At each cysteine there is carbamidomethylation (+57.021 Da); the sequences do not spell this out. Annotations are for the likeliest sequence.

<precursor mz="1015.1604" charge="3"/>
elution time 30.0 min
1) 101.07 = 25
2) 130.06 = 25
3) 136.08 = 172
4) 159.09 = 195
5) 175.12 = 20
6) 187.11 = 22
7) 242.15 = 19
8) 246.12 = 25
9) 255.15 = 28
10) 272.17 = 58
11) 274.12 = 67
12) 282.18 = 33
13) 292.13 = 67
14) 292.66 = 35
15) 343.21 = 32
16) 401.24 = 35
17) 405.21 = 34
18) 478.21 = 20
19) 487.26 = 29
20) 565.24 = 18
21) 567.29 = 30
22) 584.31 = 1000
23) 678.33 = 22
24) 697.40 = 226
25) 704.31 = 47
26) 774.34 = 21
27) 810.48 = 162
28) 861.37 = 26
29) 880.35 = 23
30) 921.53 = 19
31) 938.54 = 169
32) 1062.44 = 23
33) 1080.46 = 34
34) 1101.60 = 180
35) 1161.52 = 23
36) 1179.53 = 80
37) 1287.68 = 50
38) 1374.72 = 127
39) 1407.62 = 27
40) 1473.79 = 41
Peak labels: 101.07 = imm(Q), 136.08 = imm(Y), 159.09 = imm(W), 175.12 = y1, 187.11 = b2, 242.15 = internal QL, 246.12 = internal SW-CO, 255.15 = y2-NH3, 272.17 = y2, 274.12 = internal SW, 282.18 = b3-H2O, 292.13 = internal YQ, 292.66 = y6++, 343.21 = y3, 401.24 = b4, 405.21 = internal YQL, 478.21 = internal WYQ, 487.26 = y5, 565.24 = internal SWYQ, 567.29 = y6-NH3, 584.31 = y6, 697.40 = y7, 774.34 = b8-H2O, 810.48 = y8, 861.37 = b9-H2O, 938.54 = y9, 1062.44 = b11-H2O, 1080.46 = b11, 1101.60 = y10, 1161.52 = b12-H2O, 1179.53 = b12, 1287.68 = y11, 1374.72 = y12, 1407.62 = b15, 1473.79 = y13
Candidate: VSITCSGSSSNVGNGYVSWYQLIPGSAPR
Reliability: 99%
Molecular formula: C132H203N37O44S
Monoisotopic mass: 3042.4505 Da
Matched intensity: 96%
Bonds covered: 17 of 28
Precursor neutral mass: 3042.459 Da
Residues the ladder does not order: V1-S2, I3-T4, C5-N11, G13-G15, G25-S26

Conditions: Protease: trypsin. The mass spectrometer was Orbitrap Exploris 480.